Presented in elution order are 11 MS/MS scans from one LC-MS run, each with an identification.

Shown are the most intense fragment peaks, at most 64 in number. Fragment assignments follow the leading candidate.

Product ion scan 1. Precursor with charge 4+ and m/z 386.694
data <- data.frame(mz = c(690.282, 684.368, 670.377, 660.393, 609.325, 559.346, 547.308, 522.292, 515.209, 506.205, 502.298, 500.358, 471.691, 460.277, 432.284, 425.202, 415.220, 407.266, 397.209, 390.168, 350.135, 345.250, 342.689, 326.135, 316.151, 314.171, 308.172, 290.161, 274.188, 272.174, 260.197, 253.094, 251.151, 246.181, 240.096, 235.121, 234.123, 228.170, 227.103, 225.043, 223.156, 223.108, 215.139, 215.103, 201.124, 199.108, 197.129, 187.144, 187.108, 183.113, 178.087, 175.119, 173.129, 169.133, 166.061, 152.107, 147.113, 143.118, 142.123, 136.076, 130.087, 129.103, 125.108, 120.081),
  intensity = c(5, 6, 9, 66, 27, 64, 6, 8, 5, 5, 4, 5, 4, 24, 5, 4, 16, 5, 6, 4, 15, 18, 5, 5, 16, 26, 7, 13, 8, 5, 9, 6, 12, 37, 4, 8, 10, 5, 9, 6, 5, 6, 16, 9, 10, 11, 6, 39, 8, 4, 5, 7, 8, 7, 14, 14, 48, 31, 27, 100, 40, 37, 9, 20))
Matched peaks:
- 136.076: immonium Y
- 147.113: y1
- 130.087: y1-17
- 246.181: y2
- 129.103: y1-18
- 143.118: a2
- 345.250: y3
- 290.161: b3-18
- 173.129: y3^2
- 308.172: b3
- 547.308: y5
- 684.368: y6
- 228.170: y2-18
- 432.284: y4
- 342.689: y6^2
- 390.168: internal PEY
Candidate: GIHPEYYHDSVVK (confident, 99%)
Elemental formula: C71H102N18O21; Calculated mass: 1542.7467 Da; Cleavages seen: 7 of 12; Stretches of unproven order: G1-H3, P4-Y7

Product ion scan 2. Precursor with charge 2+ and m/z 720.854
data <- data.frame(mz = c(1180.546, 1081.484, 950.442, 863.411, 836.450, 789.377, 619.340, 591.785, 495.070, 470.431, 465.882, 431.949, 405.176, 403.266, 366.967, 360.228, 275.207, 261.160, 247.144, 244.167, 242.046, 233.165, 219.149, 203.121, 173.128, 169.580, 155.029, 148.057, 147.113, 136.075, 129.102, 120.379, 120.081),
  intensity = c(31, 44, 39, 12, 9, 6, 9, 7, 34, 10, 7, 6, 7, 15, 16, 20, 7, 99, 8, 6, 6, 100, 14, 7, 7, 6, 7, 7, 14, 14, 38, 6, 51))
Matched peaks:
- 233.165: a2
- 261.160: b2
- 120.081: immonium F
- 1081.484: y10
- 950.442: y9
- 129.102: y1-18
- 1180.546: y11
- 360.228: b3
- 403.266: y4
- 219.149: internal FV-28
- 147.113: y1
- 863.411: y8
- 619.340: y6
- 247.144: internal FV
- 275.207: y2
Candidate: IFVMSEDSEGAKK (confident, 99%)
Elemental formula: C62H101N15O22S; Calculated mass: 1439.6966 Da; Cleavages seen: 8 of 12; Stretches of unproven order: I1-F2, E6-D7, S8-E9, G10-A11

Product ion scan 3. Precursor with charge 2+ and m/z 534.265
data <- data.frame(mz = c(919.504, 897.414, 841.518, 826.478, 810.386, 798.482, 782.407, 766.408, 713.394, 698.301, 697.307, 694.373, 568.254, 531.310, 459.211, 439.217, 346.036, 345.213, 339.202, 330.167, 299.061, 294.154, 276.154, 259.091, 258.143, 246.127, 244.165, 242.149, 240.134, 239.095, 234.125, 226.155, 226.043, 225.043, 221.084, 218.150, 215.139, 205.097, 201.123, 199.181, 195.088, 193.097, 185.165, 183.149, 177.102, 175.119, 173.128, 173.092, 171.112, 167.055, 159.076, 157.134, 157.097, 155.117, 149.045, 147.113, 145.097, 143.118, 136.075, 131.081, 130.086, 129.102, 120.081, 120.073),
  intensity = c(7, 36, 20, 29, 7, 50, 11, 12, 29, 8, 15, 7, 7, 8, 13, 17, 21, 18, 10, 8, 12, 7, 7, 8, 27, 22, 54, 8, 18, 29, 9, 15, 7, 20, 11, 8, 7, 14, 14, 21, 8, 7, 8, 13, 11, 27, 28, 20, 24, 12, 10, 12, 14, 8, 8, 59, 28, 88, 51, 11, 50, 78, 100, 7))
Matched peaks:
- 143.118: a2
- 129.102: y1-18
- 147.113: y1
- 136.075: immonium Y
- 130.086: y1-17
- 897.414: y7
- 258.143: b3
- 171.112: b2
- 240.134: b3-18
- 439.217: y3
- 697.307: y5
- 330.167: internal SLE
- 276.154: y2
- 810.386: y6
- 568.254: y4
Candidate: AVSLEEYEK (confident, 99%)
Elemental formula: C47H74N10O18; Calculated mass: 1066.5183 Da; Cleavages seen: 7 of 8; Stretches of unproven order: A1-V2

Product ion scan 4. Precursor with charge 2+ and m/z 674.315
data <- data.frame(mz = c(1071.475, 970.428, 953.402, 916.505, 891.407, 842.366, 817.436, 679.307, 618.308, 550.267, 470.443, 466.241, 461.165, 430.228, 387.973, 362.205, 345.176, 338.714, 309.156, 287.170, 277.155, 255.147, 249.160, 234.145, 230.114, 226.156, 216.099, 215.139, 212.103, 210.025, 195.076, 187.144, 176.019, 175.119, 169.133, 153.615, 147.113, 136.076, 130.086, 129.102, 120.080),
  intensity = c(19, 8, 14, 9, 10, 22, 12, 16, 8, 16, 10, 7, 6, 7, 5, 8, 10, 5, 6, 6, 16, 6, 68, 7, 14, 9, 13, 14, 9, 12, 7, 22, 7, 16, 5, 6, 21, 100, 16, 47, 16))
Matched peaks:
- 136.076: immonium Y
- 249.160: a2
- 129.102: y1-18
- 842.366: y7
- 187.144: internal LT-28
- 147.113: y1
- 1071.475: y9
- 550.267: y5
- 679.307: y6
- 277.155: b2
- 130.086: y1-17
- 230.114: internal TQ
- 215.139: internal LT
- 953.402: y8-17
- 216.099: internal QS
- 345.176: y3-17
- 212.103: internal TQ-18
- 362.205: y3
- 970.428: y8
- 234.145: y2
Candidate: YLTQYEGMQSK (confident, 99%)
Elemental formula: C59H90N14O20S; Calculated mass: 1346.6177 Da; Cleavages seen: 8 of 10; Stretches of unproven order: Y1-L2, G7-M8

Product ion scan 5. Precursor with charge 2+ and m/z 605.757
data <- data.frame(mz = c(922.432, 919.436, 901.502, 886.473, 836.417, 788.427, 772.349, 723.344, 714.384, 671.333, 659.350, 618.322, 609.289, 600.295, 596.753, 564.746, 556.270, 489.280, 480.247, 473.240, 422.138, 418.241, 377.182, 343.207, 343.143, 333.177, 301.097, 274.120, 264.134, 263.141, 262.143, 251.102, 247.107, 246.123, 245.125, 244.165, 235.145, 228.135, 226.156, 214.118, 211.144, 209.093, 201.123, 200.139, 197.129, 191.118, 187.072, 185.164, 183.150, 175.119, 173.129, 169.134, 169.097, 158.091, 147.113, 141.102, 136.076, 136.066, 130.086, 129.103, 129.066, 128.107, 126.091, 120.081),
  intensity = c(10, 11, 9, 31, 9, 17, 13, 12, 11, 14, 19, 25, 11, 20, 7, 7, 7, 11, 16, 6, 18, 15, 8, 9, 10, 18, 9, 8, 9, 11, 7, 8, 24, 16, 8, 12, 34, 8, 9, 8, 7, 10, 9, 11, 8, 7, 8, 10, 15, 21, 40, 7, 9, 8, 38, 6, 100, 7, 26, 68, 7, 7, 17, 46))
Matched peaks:
- 136.076: immonium Y
- 129.103: y1-18
- 120.081: immonium F
- 147.113: y1
- 130.086: y1-17
- 333.177: y3
- 422.138: b3-17
- 480.247: y4
- 772.349: y6
- 609.289: y5
- 264.134: a2
- 274.120: b2-18
- 596.753: parent-18^2
- 262.143: y2
Candidate: QYM[Oxidation]YEFADK (confident, 99%)
Elemental formula: C55H75N11O18S; Calculated mass: 1209.5012 Da; Cleavages seen: 6 of 8; Stretches of unproven order: Q1-M3

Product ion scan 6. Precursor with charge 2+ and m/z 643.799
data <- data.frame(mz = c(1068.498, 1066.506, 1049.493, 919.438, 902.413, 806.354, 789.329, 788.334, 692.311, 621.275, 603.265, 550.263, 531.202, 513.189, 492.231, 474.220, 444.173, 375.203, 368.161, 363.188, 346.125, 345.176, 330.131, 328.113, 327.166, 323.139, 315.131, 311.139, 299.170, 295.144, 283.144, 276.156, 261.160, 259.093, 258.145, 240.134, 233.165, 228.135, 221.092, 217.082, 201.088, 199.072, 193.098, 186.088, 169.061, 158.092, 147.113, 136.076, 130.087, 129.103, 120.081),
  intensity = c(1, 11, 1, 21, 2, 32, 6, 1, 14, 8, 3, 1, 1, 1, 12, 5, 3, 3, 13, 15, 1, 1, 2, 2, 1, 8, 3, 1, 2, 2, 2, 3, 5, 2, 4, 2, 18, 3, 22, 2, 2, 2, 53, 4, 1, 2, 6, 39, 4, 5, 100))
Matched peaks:
- 120.081: immonium F
- 193.098: a2
- 136.076: immonium Y
- 806.354: y7
- 221.092: b2
- 919.438: y8
- 233.165: internal FL-28
- 363.188: y3
- 692.311: y6
- 368.161: b3
- 492.231: y4
- 1066.506: y9
- 621.275: y5
- 147.113: y1
- 789.329: y7-17
- 129.103: y1-18
- 261.160: internal FL
- 474.220: y4-18
- 130.087: y1-17
- 186.088: internal NA
- 258.145: y2-18
- 603.265: y5-18
- 315.131: internal NAE
- 228.135: internal LN
- 444.173: internal NAEE
- 276.156: y2
- 375.203: internal FLN
- 201.088: internal AE
- 902.413: y8-17
- 328.113: internal EES-18
- 330.131: internal AEE
- 299.170: internal LNA
- 199.072: internal ES-18
- 158.092: internal NA-28
- 259.093: internal EE
- 217.082: internal ES
- 346.125: internal EES
- 345.176: y3-18
- 311.139: y5^2
Candidate: GYFLNAEESEK (confident, 99%)
Elemental formula: C57H83N13O21; Calculated mass: 1285.5826 Da; Cleavages seen: 9 of 10; Stretches of unproven order: G1-Y2

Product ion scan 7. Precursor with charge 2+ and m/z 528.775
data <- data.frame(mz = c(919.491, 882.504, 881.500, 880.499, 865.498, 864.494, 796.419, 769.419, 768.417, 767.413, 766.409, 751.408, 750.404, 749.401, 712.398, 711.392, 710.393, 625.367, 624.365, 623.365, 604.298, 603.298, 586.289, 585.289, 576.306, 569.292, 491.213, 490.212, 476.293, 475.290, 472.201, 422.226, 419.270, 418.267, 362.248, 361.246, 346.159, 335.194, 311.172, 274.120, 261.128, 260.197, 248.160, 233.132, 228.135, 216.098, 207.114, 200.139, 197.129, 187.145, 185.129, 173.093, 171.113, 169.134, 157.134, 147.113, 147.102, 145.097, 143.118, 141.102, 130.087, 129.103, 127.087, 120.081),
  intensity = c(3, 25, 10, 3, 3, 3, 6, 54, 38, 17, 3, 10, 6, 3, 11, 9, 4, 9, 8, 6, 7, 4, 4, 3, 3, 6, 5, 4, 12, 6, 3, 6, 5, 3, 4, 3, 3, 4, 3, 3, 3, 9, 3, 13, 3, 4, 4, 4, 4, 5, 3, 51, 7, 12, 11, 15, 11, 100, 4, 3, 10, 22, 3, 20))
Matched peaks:
- 129.103: y1-18
- 120.081: immonium F
- 147.113: y1
- 233.132: a2
- 130.087: y1-17
- 796.419: y7
- 422.226: y4
- 569.292: y5
- 335.194: y3
- 197.129: b2-64
- 261.128: b2
- 248.160: y2
- 311.172: b3-64
Candidate: M[Oxidation]INLFSSTK (fairly confident, 90%)
Elemental formula: C46H77N11O15S; Calculated mass: 1055.5321 Da; Cleavages seen: 6 of 8; Stretches of unproven order: M1-I2, N3-L4

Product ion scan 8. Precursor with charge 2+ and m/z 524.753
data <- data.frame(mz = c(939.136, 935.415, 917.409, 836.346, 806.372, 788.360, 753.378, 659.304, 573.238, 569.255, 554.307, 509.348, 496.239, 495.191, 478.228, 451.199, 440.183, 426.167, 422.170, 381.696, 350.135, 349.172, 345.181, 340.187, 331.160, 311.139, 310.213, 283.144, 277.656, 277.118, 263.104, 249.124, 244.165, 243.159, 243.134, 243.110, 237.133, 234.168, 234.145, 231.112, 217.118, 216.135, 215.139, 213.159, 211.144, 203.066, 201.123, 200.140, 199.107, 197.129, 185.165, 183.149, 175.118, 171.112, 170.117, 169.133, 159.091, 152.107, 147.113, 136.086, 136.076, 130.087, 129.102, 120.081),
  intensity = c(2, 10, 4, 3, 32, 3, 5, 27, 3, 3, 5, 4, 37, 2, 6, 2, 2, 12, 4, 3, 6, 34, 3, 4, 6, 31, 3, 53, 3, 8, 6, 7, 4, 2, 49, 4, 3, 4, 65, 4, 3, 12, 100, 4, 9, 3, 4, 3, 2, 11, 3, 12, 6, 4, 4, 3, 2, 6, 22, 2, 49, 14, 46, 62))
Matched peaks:
- 215.139: a2
- 234.145: y2
- 120.081: immonium F
- 283.144: internal FY-28
- 243.134: b2
- 136.076: immonium Y
- 129.102: y1-18
- 496.239: y4
- 349.172: y3
- 806.372: y6
- 311.139: internal FY
- 659.304: y5
- 147.113: y1
- 130.087: y1-17
- 216.135: y2-18
- 426.167: internal YFD
- 935.415: y7
- 277.118: internal EF
- 249.124: internal EF-28
- 263.104: internal FD
- 478.228: y4-18
- 350.135: internal FDS
- 331.160: y3-18
- 917.409: y7-18
- 422.170: internal EFY-18
- 217.118: y2-17
- 573.238: internal FYFD
- 203.066: internal DS
- 788.360: y6-18
- 440.183: internal EFY
Candidate: LEFYFDSK (confident, 99%)
Elemental formula: C51H69N9O15; Calculated mass: 1047.4913 Da; Cleavages seen: 7 of 7; Stretches of unproven order: none

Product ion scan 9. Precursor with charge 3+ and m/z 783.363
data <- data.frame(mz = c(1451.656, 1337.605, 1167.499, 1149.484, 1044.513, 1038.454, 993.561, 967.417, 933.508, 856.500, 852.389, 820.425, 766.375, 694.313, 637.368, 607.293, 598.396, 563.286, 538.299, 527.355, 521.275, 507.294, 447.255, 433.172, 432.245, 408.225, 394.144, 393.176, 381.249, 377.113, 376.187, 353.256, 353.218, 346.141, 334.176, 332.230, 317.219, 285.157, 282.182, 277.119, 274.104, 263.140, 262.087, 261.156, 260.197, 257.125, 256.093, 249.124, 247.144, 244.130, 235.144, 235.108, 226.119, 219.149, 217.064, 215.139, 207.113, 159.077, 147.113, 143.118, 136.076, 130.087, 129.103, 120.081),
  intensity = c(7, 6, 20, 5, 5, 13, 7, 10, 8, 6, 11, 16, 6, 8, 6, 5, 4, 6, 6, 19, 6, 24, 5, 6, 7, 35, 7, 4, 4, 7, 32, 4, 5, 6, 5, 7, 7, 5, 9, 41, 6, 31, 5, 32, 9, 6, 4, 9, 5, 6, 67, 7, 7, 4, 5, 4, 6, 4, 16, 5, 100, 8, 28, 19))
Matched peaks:
- 136.076: immonium Y
- 235.144: a2
- 263.140: b2
- 129.103: y1-18
- 1167.499: y11
- 120.081: immonium F
- 147.113: y1
- 1038.454: y10
- 852.389: y8
- 967.417: y9
- 249.124: internal FT
- 694.313: y6
- 130.087: y1-17
- 235.108: internal YA
- 1451.656: y14
- 332.230: y3
- 1337.605: y13
- 274.104: internal ASD
- 207.113: internal YA-28
- 607.293: y5
- 285.157: internal LNG
- 334.176: b3
- 447.255: y4
- 1149.484: y11-18
- 256.093: internal ASD-18
- 215.139: internal TL
- 159.077: internal AS
Candidate: VYASDFTLNGIEADSASC[Carbamidomethyl]DGKK (confident, 99%)
Elemental formula: C99H154N26O38S; Calculated mass: 2347.0638 Da; Cleavages seen: 13 of 21; Stretches of unproven order: V1-Y2, S4-L8, G10-I11, S15-A16, G20-K21

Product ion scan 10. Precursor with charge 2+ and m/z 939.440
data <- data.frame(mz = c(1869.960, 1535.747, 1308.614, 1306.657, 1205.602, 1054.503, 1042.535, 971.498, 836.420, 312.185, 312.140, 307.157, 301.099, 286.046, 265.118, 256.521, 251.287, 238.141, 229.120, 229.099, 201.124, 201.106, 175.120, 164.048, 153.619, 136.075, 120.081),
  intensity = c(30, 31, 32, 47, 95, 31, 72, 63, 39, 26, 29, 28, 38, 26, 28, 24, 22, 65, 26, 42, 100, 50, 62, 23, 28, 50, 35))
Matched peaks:
- 201.124: a2
- 1205.602: y9
- 1042.535: y8
- 971.498: y7
- 175.120: y1
- 136.075: immonium Y
- 1306.657: y10
- 265.118: internal TY
- 229.120: b2
Candidate: DIDPMTYAYYQDVKR (fairly confident, 90%)
Elemental formula: C84H124N20O27S; Calculated mass: 1876.8665 Da; Cleavages seen: 6 of 14; Stretches of unproven order: D1-I2, D3-M5, Y9-K14

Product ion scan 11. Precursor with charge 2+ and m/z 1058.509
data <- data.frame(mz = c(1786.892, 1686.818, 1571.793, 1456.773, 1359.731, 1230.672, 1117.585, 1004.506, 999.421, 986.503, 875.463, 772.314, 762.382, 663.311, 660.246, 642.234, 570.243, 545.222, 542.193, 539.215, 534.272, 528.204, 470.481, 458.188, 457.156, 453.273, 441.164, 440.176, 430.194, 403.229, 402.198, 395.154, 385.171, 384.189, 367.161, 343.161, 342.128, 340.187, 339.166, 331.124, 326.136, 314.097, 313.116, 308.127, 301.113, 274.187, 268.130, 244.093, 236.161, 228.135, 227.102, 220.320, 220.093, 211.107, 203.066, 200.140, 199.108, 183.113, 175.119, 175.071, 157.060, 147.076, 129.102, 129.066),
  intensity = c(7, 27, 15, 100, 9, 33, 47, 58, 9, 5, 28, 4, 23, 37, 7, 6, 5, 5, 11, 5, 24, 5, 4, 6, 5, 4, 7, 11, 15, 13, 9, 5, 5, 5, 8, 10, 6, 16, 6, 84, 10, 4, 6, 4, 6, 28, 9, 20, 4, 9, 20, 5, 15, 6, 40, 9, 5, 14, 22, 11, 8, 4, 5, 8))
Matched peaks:
- 1456.773: y12
- 331.124: b3
- 1004.506: y8
- 1117.585: y9
- 203.066: b2
- 663.311: y5
- 1230.672: y10
- 274.187: y2
- 875.463: y7
- 1686.818: y14
- 534.272: y4
- 762.382: y6
- 175.119: y1
- 227.102: internal PE
- 244.093: internal DQ
- 340.187: internal PEL
- 1571.793: y13
- 430.194: b4
- 403.229: y3
- 175.071: a2
- 343.161: internal DQV
- 999.421: b9
- 402.198: a4
- 200.140: internal QV-28
- 228.135: internal QV
- 660.246: b6
- 342.128: internal DPE
- 642.234: b6-18
- 458.188: internal DQVD
- 313.116: b3-18
- 986.503: y8-18
- 199.108: internal PE-28
- 545.222: b5
- 457.156: internal DDPE
- 453.273: internal PELI
- 314.097: b3-17
Candidate: SDQVDDPELIELVEMEVR (confident, 99%)
Elemental formula: C89H146N22O35S; Calculated mass: 2115.0042 Da; Cleavages seen: 15 of 17; Stretches of unproven order: S1-D2, P7-E8

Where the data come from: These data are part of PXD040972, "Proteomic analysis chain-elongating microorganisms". Sample details: organism: Clostridium kluyveri-dominated enrichment culture; material: cell pellet; medium: mineral medium. The protease used was trypsin. Spectra were acquired by HCD fragmentation; the instrument was Q Exactive.